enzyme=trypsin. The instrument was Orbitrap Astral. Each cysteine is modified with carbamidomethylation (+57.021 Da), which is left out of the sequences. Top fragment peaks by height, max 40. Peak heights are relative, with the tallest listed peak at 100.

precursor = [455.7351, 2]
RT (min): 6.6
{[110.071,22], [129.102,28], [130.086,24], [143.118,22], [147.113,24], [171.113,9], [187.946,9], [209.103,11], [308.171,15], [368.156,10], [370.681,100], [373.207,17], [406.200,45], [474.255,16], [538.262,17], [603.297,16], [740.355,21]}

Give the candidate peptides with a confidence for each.
1) VAHETPEK (prob. 99%)

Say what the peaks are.
110.071 immonium H | 129.102 y1-H2O | 130.086 y1-NH3 | 143.118 a2 | 147.113 y1 | 171.113 b2 | 209.103 internal-AH | 308.171 b3 | 368.156 internal-HET | 370.681 y6 2+ | 373.207 y3 | 406.200 y7 2+ | 474.255 y4 | 538.262 b5 | 603.297 y5 | 740.355 y6

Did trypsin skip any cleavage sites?
The peptide contains none.

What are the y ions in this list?
y1, y3, y4, y5, y6 and y7.

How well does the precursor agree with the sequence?
The m/z should be 455.7351 in theory, so the error is +0.1 ppm.